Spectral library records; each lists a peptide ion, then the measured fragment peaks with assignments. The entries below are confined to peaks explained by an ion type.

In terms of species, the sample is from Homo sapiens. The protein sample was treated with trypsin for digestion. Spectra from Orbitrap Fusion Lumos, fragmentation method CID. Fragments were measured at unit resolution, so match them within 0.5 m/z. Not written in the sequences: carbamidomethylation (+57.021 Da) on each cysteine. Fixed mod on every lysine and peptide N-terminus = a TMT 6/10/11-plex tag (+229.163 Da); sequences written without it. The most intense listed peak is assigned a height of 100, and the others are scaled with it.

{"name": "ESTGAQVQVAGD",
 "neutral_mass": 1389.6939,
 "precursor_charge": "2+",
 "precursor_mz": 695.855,
 "peak_list": [[262.10,18.8,"y3"],[359.24,7.8,"b1"],[361.20,26.7,"y4"],[471.22,9.4,"y5-18"],[489.29,59.0,"y5"],[547.44,11.5,"b3"],[588.34,32.2,"y6"],[687.09,54.2,"prec-18(2+)"],[716.48,13.8,"y7"],[803.53,56.4,"b6"],[844.54,9.0,"y9"],[902.58,100.0,"b7"],[1030.61,71.1,"b8"],[1032.58,11.9,"y11"],[1129.71,71.7,"b9"]]}
Confidence: 99%

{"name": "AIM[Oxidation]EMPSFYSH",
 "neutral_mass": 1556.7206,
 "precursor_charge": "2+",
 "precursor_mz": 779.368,
 "peak_list": [[243.20,13.2,"y2"],[406.19,16.9,"y3"],[553.38,11.7,"y4"],[690.53,30.3,"b4"],[737.41,59.6,"y6"],[738.47,35.2,"y6 M+1"],[770.46,52.9,"prec-18(2+)"],[821.54,100.0,"b5"],[868.44,15.7,"y7"],[1005.59,21.7,"b7"],[1134.59,9.5,"b8-18"],[1152.66,50.1,"b8"],[1315.74,94.9,"b9"],[1384.74,19.7,"b10-18"],[1402.76,99.9,"b10"],[1403.77,9.3,"b10 M+1"]]}
Confidence: 99%